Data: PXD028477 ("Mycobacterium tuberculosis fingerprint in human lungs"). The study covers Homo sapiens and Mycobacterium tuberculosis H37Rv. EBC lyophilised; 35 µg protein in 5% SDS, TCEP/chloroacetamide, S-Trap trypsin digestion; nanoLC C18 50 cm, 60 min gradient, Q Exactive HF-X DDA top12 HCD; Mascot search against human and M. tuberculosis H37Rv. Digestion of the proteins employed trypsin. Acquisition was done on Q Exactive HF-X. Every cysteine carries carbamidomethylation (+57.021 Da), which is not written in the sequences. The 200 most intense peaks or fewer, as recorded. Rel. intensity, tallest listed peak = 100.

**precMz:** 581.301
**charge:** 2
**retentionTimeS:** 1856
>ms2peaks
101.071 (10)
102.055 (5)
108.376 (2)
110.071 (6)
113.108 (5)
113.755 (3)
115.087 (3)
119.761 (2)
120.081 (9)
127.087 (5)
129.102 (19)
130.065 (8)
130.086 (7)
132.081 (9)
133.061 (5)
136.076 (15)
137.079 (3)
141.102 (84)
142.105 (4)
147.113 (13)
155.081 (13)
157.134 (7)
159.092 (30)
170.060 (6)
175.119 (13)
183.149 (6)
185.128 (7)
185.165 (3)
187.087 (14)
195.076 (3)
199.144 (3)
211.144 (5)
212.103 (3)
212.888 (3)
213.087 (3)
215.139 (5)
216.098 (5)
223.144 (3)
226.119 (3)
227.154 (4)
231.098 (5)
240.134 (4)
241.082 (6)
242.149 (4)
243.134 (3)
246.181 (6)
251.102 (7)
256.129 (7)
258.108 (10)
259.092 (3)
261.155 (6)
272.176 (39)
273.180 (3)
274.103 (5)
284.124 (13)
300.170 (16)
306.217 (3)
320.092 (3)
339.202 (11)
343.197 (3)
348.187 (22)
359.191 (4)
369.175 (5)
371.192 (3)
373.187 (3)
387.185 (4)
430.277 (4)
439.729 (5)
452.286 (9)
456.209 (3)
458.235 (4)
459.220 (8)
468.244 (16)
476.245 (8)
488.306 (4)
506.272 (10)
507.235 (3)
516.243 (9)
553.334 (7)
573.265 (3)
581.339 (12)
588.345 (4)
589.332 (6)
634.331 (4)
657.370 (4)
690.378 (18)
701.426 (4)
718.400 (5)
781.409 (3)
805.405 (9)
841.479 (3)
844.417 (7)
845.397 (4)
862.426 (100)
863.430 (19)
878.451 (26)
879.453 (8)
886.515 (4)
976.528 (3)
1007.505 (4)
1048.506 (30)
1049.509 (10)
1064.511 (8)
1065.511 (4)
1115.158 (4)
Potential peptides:
#1 IWGDTLQSNK - high
PTMs: none
Chemical formula: C51H80N14O17
Theoretical neutral mass: 1160.5826 Da
Bonds covered: 9 of 9
From protein: Hydroxymycolate synthase MmaA4 (mmaA4, Q79FX8)
Residues: 247-256
Protein's organism: Mycobacterium tuberculosis
Order taken from the database: none
Peak annotations: 101.071: imm(Q); 129.102: y1-H2O; 130.086: y1-NH3; 147.113: y1; 159.092: imm(W); 261.155: y2; 272.176: a2; 273.180: a2 isotope; 274.103: int. GDT; 300.170: b2; 343.197: int. TLQ; 348.187: y3; 387.185: int. GDTL; 458.235: y4-H2O; 459.220: y4-NH3; 476.245: y4; 516.243: y9-NH3++; 573.265: b5; 589.332: y5; 690.378: y6; 805.405: y7; 844.417: y8-H2O; 845.397: y8-NH3; 862.426: y8; 863.430: y8 isotope; 1048.506: y9; 1049.509: y9 isotope